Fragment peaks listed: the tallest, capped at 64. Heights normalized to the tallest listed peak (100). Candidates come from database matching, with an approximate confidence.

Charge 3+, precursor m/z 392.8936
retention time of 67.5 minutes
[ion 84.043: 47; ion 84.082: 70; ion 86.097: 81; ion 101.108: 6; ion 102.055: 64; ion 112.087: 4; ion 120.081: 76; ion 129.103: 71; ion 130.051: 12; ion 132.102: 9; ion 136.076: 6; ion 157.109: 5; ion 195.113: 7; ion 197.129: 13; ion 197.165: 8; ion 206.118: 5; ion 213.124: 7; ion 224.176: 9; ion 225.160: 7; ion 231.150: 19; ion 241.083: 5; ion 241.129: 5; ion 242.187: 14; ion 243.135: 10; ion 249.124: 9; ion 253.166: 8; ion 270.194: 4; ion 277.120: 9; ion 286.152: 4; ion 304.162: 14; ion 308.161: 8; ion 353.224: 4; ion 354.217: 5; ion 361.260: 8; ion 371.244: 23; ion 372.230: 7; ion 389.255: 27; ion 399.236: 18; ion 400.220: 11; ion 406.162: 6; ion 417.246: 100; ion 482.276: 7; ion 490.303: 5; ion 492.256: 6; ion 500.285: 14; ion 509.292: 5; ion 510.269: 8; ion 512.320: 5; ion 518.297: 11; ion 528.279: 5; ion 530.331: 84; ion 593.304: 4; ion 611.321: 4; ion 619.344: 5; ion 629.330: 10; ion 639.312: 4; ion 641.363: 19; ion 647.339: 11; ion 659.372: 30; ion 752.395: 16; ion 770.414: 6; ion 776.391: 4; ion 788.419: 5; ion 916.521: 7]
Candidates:
#1 KLFEEIREI - near certain
Formula: C54H89N13O16
Theoretical neutral mass: 1175.6550 Da
Error: +3.3 ppm
Explained intensity: 76%
Protein match: T-complex protein 11-like protein 2 (TCP11L2, Q8N4U5)
Measured neutral mass: 1175.659 Da
Residues whose order the peaks leave open: K1-L2
What each peak is: y3 417.246, y4 530.331, immonium L/I 86.097, immonium F 120.081, immonium K-NH3 84.082, immonium E 102.055, immonium E-H2O 84.043, y5 659.372, b3 389.255, b3-H2O 371.244, y5-H2O 641.363, y3-H2O 399.236, b4-H2O 500.285, b2 242.187, b4 518.297, b5 647.339, y3-NH3 400.220, b5-H2O 629.330, y2-H2O 243.135, y1 132.102, internal FE-CO 249.124, b2-H2O 224.176, internal FE 277.120, a3 361.260, b2-NH3 225.160, b7 916.521, b3-NH3 372.230, a1 101.108, y6-H2O 770.414, internal FEE 406.162, a4 490.303, internal EEIR 528.279, y6 788.419, a5 619.344, y4-H2O 512.320, internal RE 286.152, internal IR 270.194, immonium R-NH3 112.087

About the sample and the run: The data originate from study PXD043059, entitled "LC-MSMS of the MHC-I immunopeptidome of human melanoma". Taxonomy: Homo sapiens. Conditions of this sample: extract: MHC class I immunoprecipitated peptides. Peptides analyzed as is, no protease digest. For these measurements the instrument was orbitrap.